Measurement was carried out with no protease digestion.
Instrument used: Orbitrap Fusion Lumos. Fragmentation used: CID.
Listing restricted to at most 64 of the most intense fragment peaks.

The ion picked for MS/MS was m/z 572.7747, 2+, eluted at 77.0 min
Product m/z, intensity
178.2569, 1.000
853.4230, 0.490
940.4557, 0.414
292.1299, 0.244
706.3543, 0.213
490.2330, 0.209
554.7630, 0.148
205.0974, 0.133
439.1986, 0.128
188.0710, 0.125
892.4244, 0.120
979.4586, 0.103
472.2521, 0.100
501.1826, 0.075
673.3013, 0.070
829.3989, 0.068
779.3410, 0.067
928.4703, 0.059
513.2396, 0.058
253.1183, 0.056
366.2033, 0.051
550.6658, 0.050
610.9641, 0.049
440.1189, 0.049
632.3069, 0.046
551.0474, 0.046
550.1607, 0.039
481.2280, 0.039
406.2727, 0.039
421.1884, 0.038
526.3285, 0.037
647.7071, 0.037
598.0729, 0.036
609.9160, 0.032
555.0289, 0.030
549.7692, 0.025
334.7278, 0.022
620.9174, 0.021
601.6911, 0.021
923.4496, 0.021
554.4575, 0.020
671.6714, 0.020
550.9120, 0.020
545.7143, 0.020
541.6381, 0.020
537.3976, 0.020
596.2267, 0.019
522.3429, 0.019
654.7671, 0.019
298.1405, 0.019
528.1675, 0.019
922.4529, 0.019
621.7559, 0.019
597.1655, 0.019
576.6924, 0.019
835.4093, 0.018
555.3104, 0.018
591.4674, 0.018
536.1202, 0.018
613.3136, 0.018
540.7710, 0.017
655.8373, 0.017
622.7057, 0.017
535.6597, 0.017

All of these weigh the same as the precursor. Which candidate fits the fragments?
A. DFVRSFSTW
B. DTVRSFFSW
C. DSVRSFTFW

Answer: B
Match counts for b and y ions: 2 for A, 10 for B and 2 for C.

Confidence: 99%
Peak assignments: 205.0974 is y1, 292.1299 is y2, 439.1986 is y3, 673.3013 is y5, 829.3989 is y6, 928.4703 is y7, 472.2521 is b4, 706.3543 is b6, 853.4230 is b7, 940.4557 is b8, 421.1884 is y3-H2O, 298.1405 is b3-H2O, 835.4093 is b7-H2O, 922.4529 is b8-H2O, 923.4496 is b8-H2O iso1